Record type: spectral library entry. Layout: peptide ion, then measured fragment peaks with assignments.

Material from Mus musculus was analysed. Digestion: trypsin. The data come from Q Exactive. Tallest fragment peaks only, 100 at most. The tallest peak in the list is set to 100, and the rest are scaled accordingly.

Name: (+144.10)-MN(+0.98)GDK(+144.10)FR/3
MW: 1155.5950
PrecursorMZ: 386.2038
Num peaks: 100
101.088 6
104.053 16 imm. M
110.071 38
112.087 13 imm. R-NH3
120.081 51 imm. F
129.102 11
130.098 6
136.076 10
143.103 4
143.109 5
144.106 6
145.108 60 whole tag
145.114 7
157.108 4 y1-H2O
158.092 28 y1-NH3
163.118 22
172.076 6
175.082 21
175.119 100 y1
190.097 9
194.081 7
221.103 4
228.182 19
230.198 6
248.155 9 a1
258.193 13
273.168 6
276.150 11 b1
282.168 4
289.211 4
291.215 19
294.161 17
296.694 4
297.696 83 y3^2
301.199 6
305.161 8 y2-NH3
306.214 7
312.177 7
319.193 4
322.187 9 y2
344.205 5
346.696 7 y4-NH3^2
353.702 4
355.209 4 y4^2
369.184 4
371.204 5
375.207 6 y5-NH3^2
382.718 4
383.220 4
383.720 89 y5^2
388.232 4 int. DK(+144.10)
391.176 20 b2
392.278 7 int. K(+144.10)F-CO
396.710 4
403.249 4
404.219 5
404.301 4
413.224 4
416.261 6
417.260 7
418.214 12 b5^2
420.203 6 a3
420.274 5 int. K(+144.10)F
432.720 10 y6-NH3^2
433.255 4
437.300 4
438.282 11
441.233 25 y6^2
445.253 17 int. GDK(+144.10)
448.193 6
450.282 40
477.752 4
486.306 4
495.181 5
506.754 20
531.289 4
532.288 8
534.352 5
560.282 10 int. N(+0.98)GDK(+144.10)
563.225 22 b4
564.327 8
592.321 7 int. GDK(+144.10)F
594.385 11 y3
605.304 8
609.348 4
610.332 8
622.331 34
627.305 8
679.354 4
691.317 7
706.403 6
707.345 4
720.331 5
737.358 15
749.409 7 y5-NH3
766.434 21 y5
810.395 4
864.434 6 y6-NH3
868.399 21
881.460 14 y6
Conf.: high